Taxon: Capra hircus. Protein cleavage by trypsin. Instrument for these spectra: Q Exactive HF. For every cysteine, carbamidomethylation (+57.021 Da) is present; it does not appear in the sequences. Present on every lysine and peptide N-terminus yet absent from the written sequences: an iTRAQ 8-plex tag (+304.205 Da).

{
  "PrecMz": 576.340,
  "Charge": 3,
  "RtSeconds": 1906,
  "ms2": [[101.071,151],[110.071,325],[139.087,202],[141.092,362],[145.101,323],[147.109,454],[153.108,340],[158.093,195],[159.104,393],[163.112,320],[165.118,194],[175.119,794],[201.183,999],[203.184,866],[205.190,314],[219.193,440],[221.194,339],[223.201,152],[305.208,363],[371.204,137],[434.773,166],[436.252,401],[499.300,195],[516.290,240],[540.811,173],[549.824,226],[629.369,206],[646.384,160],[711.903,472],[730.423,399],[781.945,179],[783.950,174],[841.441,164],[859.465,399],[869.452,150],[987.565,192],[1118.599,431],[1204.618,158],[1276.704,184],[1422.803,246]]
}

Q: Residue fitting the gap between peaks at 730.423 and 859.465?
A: The gap amounts to 129.042; the matching residue is glutamate (E) at residue mass 129.043.

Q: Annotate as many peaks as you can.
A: 101.071 [Imm-Q]; 158.093 [y1-NH3]; 175.119 [y1]; 371.204 [y3-NH3]; 434.773 [b2++]; 436.252 [b1]; 499.300 [b3++]; 516.290 [y4]; 540.811 [b4-H2O++]; 549.824 [b4++]; 629.369 [y5]; 646.384 [y8++]; 730.423 [y6]; 841.441 [y7-H2O]; 859.465 [y7]

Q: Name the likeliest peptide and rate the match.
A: MKETLQNVR (0.99)